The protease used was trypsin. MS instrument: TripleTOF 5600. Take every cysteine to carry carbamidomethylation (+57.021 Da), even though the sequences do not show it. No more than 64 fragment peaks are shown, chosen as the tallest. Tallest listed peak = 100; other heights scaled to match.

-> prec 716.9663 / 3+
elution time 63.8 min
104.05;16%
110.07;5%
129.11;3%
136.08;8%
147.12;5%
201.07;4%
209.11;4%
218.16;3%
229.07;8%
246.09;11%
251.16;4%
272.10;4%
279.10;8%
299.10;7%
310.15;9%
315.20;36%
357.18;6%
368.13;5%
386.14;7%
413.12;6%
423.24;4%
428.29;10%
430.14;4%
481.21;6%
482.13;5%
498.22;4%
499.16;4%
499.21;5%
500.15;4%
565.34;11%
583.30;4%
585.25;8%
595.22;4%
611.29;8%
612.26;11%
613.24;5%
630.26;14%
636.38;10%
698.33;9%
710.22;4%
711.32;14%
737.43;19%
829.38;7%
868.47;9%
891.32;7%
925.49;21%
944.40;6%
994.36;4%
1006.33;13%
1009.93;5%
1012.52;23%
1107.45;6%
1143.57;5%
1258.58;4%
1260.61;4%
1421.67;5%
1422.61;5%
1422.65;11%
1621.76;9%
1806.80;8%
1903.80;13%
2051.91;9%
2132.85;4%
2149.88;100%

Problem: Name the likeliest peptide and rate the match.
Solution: MNS[Phospho]DSIYDMSGMTAHLPAK - 85% / MNSDS[Phospho]IYDMSGMTAHLPAK - 15%
Same sequence; the site is what is uncertain.

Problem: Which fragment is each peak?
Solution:
immonium M: 104.05
immonium H: 110.07
immonium Y: 136.08
y1: 147.12
b2: 246.09
internal YD: 279.10
internal TAH: 310.15
y3: 315.20
y4: 428.29
b4-H3PO4: 430.14
y5: 565.34
b6-H3PO4: 630.26
y6: 636.38
b6-H2O: 710.22
y13++: 711.32
y7: 737.43
y8: 868.47
y9: 925.49
b8: 1006.33
y10: 1012.52
y11: 1143.57
y12: 1258.58
y13: 1421.67
y15: 1621.76
y17: 1903.80